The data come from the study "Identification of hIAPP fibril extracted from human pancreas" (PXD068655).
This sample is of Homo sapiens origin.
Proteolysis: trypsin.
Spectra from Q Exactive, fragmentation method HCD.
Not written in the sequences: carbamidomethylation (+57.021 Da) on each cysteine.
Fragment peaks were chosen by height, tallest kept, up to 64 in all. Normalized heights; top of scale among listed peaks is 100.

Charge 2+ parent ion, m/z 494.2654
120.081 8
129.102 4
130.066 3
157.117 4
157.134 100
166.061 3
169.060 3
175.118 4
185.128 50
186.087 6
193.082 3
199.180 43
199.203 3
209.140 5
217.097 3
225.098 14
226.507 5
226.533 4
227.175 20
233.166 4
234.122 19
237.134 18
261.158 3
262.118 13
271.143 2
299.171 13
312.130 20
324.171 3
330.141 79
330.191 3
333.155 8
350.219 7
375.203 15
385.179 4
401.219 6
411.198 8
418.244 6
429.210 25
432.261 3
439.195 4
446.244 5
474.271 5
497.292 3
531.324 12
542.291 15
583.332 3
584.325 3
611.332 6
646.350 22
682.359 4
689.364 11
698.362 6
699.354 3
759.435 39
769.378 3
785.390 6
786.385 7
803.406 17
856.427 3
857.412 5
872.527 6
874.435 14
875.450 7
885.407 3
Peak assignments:
193.082	y2+ +SS
330.141	y3+ +H
429.210	y4+ +V
542.291	y5+ +L
689.364	y6+ +F
803.406	y7+ +N
874.435	y8+ +A
185.128	b2+ +LA
299.171	b3+ +N
446.244	b4+ +F
312.130	y3-H2O+
411.198	y4-H2O+
785.390	y7-H2O+
786.385	y7-NH3+
856.427	y8-H2O+
857.412	y8-NH3+
157.134	a2+
418.244	a4+
186.087	internal AN
209.140	internal VH-CO
225.098	internal HS
233.166	internal FL-CO
234.122	internal NF-CO
237.134	internal VH
261.158	internal FL
262.118	internal NF
333.155	internal ANF
350.219	internal LVH
375.203	internal NFL
474.271	internal NFLV
120.081	immonium F
Best match: LANFLVHSS (confidence 99%)
Chemical formula: C45H70N12O13
Theoretical neutral mass: 986.5185 Da
Matched intensity: 68%
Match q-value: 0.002
Order taken from the database: none